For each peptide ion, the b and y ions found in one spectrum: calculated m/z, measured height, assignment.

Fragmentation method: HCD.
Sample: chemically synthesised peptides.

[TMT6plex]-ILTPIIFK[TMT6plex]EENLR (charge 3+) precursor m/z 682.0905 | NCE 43
* 175.1190:65 (y(1))
* 288.2030:10 (y(2))
* 343.2543:100 (b(1))
* 402.2459:28 (y(3))
* 456.3383:69 (b(2))
* 509.2982:4 (y(6)++)
* 531.2885:25 (y(4))
* 557.3860:88 (b(3))
* 582.8323:9 (y(7)++)
* 639.3744:10 (y(8)++)
* 654.4388:1 (b(4))
* 660.3311:10 (y(5))
* 692.9703:6 (b(8)++)
* 695.9164:4 (y(9)++)
* 744.4428:44 (y(10)++)
* 757.4915:5 (b(9)++)
* 767.5228:25 (b(5))
* 794.9666:11 (y(11)++)
* 822.0128:5 (b(10)++)
* 851.5087:10 (y(12)++)
* 879.0343:6 (b(11)++)
* 880.6069:8 (b(6))
* 935.5764:4 (b(12)++)
* 1017.5891:6 (y(6))
* 1027.6753:2 (b(7))
* 1164.6575:13 (y(7))
* 1277.7415:9 (y(8))
* 1390.8256:3 (y(9))
* 1487.8783:13 (y(10))
* 1588.9260:2 (y(11))

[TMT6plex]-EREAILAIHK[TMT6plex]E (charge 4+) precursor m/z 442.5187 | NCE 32
* 258.1606:4 (b(2)++)
* 321.6923:35 (y(3)++)
* 358.2004:2 (b(4)++)
* 359.2128:1 (b(1))
* 378.2343:3 (y(4)++)
* 413.7528:3 (y(5)++)
* 414.7425:8 (b(5)++)
* 421.5854:12 (b(9)+++)
* 470.2949:7 (y(6)++)
* 471.2845:29 (b(6)++)
* 505.3183:53 (y(2))
* 506.8031:100 (b(7)++)
* 515.3139:13 (b(2))
* 526.8369:2 (y(7)++)
* 562.3555:2 (y(8)++)
* 563.3451:60 (b(8)++)
* 642.3773:15 (y(3))
* 828.4777:1 (b(5))
* 1012.5989:9 (b(7))

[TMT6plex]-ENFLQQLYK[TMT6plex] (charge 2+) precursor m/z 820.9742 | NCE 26
* 376.2757:100 (y(1))
* 539.3391:100 (y(2))
* 733.4082:100 (b(4))
* 780.4817:100 (y(4))

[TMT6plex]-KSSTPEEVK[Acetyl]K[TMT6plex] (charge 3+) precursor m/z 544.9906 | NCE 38
* 273.6943:15 (y(2)++)
* 323.2285:5 (y(3)++)
* 376.2757:100 (y(1))
* 445.2972:13 (b(2))
* 500.7975:15 (y(6)++)
* 532.3292:14 (b(3))
* 546.3813:84 (y(2))
* 633.3769:49 (b(4))
* 645.4497:34 (y(3))
* 774.4922:22 (y(4))
* 859.4723:10 (b(6))
* 903.5349:9 (y(5))
* 988.5148:6 (b(7))
* 1000.5876:5 (y(6))
* 1087.5833:4 (b(8))

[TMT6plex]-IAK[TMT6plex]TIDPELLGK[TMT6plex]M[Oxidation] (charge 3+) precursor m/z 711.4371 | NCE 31
* 343.2543:2 (b(1))
* 436.8021:2 (b(4)++)
* 493.3441:5 (b(5)++)
* 550.8576:100 (b(6)++)
* 580.3326:3 (y(3))
* 663.9053:5 (b(8)++)
* 693.4167:2 (y(4))
* 720.4473:5 (b(9)++)
* 776.9894:2 (b(10)++)
* 806.5007:1 (y(5))
* 1032.5961:10 (y(7))
* 1100.7080:1 (b(6))

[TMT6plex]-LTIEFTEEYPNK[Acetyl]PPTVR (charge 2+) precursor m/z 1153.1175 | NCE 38
* 175.1190:41 (y(1))
* 274.1874:7 (y(2))
* 343.2543:98 (b(1))
* 444.3019:100 (b(2))
* 472.2878:11 (y(4))
* 557.3860:42 (b(3))
* 569.3406:70 (y(5))
* 686.4286:80 (b(4))
* 739.4461:13 (y(6))
* 833.4970:25 (b(5))
* 853.4890:5 (y(7))
* 934.5447:11 (b(6))
* 950.5418:49 (y(8))
* 1063.5873:21 (b(7))
* 1113.6051:30 (y(9))
* 1192.6299:32 (b(8))
* 1242.6477:15 (y(10))
* 1355.6932:16 (b(9))
* 1371.6903:9 (y(11))
* 1619.8064:12 (y(13))

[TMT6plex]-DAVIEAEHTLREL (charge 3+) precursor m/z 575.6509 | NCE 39
* 132.1019:3 (y(1))
* 345.1971:18 (b(1))
* 384.7218:13 (y(6)++)
* 416.2343:45 (b(2))
* 417.2456:12 (y(3))
* 484.7616:2 (y(8)++)
* 515.3027:100 (b(3))
* 530.3297:13 (y(4))
* 547.7876:4 (b(8)++)
* 598.3115:3 (b(9)++)
* 628.3867:43 (b(4))
* 631.3774:41 (y(5))
* 655.3591:5 (y(11)++)
* 757.4293:36 (b(5))
* 768.4363:22 (y(6))
* 828.4664:18 (b(6))
* 897.4789:10 (y(7))
* 957.5090:13 (b(7))
* 968.5160:8 (y(8))
* 1097.5586:7 (y(9))

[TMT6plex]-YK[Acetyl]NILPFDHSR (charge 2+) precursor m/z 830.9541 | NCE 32
* 175.1190:19 (y(1))
* 262.1510:7 (y(2))
* 393.2336:16 (b(1))
* 399.2099:100 (y(3))
* 514.2368:3 (y(4))
* 563.3391:16 (b(2))
* 677.3820:30 (b(3))
* 743.8983:3 (b(10)++)
* 758.3580:22 (y(6))
* 790.4661:34 (b(4))
* 871.4421:11 (y(7))
* 903.5501:40 (b(5))
* 984.5261:3 (y(8))
* 1098.5691:7 (y(9))
* 1262.6982:17 (b(8))
* 1268.6746:8 (y(10))
* 1486.7892:2 (b(10))